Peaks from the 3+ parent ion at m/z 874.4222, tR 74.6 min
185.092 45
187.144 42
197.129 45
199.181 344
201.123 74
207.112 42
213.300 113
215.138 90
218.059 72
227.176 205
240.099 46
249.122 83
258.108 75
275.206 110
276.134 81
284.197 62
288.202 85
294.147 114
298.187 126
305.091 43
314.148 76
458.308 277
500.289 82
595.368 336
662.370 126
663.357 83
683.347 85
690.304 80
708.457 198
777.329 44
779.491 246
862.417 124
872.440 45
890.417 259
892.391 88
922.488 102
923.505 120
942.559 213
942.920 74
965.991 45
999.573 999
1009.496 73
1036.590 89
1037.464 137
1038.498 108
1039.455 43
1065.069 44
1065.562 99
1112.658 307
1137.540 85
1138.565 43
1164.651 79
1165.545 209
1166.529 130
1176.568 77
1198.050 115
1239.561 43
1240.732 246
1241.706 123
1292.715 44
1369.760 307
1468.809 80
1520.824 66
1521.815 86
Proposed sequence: ILGC[Carbamidomethyl]SC[Carbamidomethyl]STC[Carbamidomethyl]NVEQIGYAIHGIIR
P(correct): 99%
Explained intensity: 56%
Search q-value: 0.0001
Neutral mass: 2620.245 Da
Order not shown by the fragments: C4-C6, T8-N10, G20-I21, I22-R23
Peak labels:
y2	288.202
y4	458.308
y5	595.368
y5^2	298.187
y6	708.457
y7	779.491
y8	942.559
y9	999.573
y9^2	500.289
y10	1112.658
y11	1240.732
y12	1369.760
y13	1468.809
y16^2	922.488
y17^2	965.991
y21^2	1198.050
b2	227.176
b3	284.197
a2	199.181
internal GC[Carbamidomethyl]	218.059
internal EQ-H2O	240.099
internal EQ	258.108
internal GC[Carbamidomethyl]S	305.091

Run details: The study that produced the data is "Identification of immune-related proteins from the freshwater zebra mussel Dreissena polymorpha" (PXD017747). Sample species: Dreissena polymorpha. Protein cleavage by trypsin. Analysis was carried out on Q Exactive HF.